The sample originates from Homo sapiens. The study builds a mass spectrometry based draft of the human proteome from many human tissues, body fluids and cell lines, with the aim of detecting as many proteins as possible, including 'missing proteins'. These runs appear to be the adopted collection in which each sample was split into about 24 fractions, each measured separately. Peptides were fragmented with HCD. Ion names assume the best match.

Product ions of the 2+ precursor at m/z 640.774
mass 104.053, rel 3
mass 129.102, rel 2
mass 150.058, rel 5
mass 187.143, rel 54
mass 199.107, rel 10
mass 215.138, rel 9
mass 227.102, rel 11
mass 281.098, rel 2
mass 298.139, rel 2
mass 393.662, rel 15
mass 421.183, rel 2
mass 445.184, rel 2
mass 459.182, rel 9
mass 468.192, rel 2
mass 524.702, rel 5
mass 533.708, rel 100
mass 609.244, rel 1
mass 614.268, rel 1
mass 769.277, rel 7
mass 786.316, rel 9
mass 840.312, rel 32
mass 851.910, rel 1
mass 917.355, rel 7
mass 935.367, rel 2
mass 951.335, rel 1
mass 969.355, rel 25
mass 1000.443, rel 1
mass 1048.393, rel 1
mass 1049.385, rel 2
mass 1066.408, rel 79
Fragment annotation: y1 (150.06); y2 (281.10); y5 (609.24); y6 (769.28); y7 (840.31); y8 (969.36); y9 (1066.41); y9^2 (533.71); b2 (215.14); b9 (1000.44); y9-18 (1048.39); y9-17 (1049.39); y9-18^2 (524.70); a2 (187.14); internal-PE-28 (199.11); internal-PE (227.10); internal-PEA (298.14); internal-PEAC[+57.0215]R (614.27); M immonium (104.05)
Best candidate: TIPEAC[+57.0215]RGDMM (confident)
Molecular formula: C50H85N15O18S3 | Bond coverage: 7 of 10 | Measured neutral mass: 1279.533 Da